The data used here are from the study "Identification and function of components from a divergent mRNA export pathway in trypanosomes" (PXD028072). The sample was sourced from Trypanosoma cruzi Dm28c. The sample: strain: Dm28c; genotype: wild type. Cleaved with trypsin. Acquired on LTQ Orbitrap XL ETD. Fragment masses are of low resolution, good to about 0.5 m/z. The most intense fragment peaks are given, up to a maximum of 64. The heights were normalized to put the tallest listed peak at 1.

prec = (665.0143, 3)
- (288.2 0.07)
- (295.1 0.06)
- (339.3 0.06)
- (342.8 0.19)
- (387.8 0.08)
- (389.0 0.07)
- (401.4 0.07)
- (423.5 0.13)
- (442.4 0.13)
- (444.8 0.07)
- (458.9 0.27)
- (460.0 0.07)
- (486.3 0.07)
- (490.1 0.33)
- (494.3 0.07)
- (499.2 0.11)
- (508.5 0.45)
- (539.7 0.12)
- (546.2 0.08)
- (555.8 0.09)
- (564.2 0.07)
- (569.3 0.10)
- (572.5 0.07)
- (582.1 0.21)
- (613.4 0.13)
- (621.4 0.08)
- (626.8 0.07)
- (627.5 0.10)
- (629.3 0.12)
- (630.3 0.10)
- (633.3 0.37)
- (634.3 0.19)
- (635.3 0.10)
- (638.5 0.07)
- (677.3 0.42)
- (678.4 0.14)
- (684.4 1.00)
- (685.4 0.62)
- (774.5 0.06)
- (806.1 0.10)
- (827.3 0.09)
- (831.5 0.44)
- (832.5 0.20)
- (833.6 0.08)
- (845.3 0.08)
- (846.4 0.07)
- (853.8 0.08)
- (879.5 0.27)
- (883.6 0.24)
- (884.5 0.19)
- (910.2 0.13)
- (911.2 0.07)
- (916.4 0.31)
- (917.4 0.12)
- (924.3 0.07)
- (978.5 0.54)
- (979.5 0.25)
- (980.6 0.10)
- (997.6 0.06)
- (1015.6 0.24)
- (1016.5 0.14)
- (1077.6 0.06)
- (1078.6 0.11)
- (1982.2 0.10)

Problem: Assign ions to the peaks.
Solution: 288.2 (y2) | 401.4 (y3) | 684.4 (y5) | 342.8 (y5 2+) | 831.5 (y6) | 978.5 (y7) | 490.1 (y7 2+) | 1077.6 (y8) | 539.7 (y8 2+) | 564.2 (b5) | 677.3 (b6) | 339.3 (b6 2+) | 774.5 (b7) | 387.8 (b7 2+) | 845.3 (b8) | 423.5 (b8 2+) | 916.4 (b9) | 458.9 (b9 2+) | 1015.6 (b10) | 508.5 (b10 2+) | 582.1 (b11 2+) | 853.8 (b15 2+) | 910.2 (b16 2+) | 569.3 (y4-H2O) | 546.2 (b5-H2O) | 827.3 (b8-H2O) | 997.6 (b10-H2O) | 499.2 (b10-H2O 2+) | 678.4 (b6 isotope) | 832.5 (y6 isotope) | 917.4 (b9 isotope) | 979.5 (y7 isotope) | 1016.5 (b10 isotope)

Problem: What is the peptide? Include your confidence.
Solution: {"M[Oxidation]ESSLIPAAVFM[Oxidation]PWLLR": "confident, 99%"}